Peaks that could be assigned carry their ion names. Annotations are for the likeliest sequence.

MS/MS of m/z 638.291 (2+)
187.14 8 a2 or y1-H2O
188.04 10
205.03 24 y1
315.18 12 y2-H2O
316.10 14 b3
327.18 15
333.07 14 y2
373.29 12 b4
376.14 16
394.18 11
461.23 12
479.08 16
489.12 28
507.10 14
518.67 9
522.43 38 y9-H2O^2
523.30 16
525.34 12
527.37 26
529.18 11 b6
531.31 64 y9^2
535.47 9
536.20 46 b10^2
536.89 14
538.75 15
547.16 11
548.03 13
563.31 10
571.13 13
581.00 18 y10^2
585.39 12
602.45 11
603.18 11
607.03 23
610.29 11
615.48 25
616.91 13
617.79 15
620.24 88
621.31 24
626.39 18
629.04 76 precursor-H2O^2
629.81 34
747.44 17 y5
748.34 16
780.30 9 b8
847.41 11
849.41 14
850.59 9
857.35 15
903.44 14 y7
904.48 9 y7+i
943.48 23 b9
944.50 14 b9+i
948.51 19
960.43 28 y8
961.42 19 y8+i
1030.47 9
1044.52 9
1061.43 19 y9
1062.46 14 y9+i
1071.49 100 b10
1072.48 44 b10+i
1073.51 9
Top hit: DVTGGVNHYQW (99%)
Intensity explained: 49%
Cleavages seen: 8 of 10
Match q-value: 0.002
Precursor neutral mass: 1274.567 Da

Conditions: Cells sonicated; optional small-protein enrichment on 8.5 nm pore styrene-divinylbenzene resin; TCEP/iodoacetamide; digestion with trypsin, Lys-C or Arg-C (RapiGest in main experiment); C18 tips; nanoLC C18 20 cm; top20 CID on Orbitrap Elite or top10 HCD on Q Exactive. Cleaved with trypsin. The experiment used CID for fragmentation. Fragment tolerance: 0.5 m/z.